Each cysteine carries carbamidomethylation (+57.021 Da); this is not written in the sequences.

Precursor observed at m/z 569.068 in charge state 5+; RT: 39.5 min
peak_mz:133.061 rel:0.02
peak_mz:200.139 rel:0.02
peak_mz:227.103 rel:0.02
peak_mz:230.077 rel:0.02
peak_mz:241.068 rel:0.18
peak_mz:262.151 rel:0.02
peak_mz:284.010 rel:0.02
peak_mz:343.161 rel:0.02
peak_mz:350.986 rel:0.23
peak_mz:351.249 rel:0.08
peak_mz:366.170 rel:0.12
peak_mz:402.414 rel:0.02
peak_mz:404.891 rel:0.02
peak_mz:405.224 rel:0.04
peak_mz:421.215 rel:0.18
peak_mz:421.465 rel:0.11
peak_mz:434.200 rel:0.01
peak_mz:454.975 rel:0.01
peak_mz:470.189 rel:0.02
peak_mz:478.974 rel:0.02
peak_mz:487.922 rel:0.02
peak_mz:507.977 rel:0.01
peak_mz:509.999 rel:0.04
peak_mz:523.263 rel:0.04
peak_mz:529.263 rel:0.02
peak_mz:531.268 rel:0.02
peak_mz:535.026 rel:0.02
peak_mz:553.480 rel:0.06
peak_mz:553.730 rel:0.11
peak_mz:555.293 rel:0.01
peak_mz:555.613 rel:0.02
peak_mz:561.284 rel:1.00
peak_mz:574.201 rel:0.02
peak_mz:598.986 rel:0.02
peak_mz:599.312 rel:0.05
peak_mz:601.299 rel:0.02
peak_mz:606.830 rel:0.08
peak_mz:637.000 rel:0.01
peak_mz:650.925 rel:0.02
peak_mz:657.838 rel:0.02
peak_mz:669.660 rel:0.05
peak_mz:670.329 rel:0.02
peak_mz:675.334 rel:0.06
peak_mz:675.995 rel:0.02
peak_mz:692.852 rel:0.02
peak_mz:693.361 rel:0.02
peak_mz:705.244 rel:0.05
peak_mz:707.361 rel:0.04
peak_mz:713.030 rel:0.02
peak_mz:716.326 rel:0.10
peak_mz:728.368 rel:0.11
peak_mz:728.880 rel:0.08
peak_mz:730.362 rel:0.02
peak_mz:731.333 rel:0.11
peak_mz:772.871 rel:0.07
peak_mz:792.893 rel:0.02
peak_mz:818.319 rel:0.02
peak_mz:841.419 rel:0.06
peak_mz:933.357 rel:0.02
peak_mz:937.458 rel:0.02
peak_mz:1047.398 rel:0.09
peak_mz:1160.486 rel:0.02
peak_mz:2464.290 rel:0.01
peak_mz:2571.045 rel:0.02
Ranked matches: {"ADEEEMLDNLPEAGDSRVHNSTQKR": "high, 90%"}
Modifications: none
Chemical formula: C114H185N37O46S
Organism: Homo sapiens
Observed mass: 2840.304 Da
Residues the ladder does not order: A1-E5, G14-D15, S16-R25
Assigned peaks: 227.103 PE internal, 230.077 DN internal, 343.161 LDN internal, 404.891 y_10^3, 470.189 PEAGD internal, 561.284 y_15^3, 574.201 b_5, 598.986 y_16^3, 606.830 y_10^2, 637.000 y_17^3, 675.334 y_18^3, 692.852 y_12^2, 705.244 b_6, 713.030 y_19^3, 728.368 y_13^2, 792.893 y_14^2, 818.319 b_7, 841.419 y_15^2, 933.357 b_8, 1047.398 b_9, 1160.486 b_10

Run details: Source species: Homo sapiens. Digestion protease: trypsin. The experiment used HCD for fragmentation.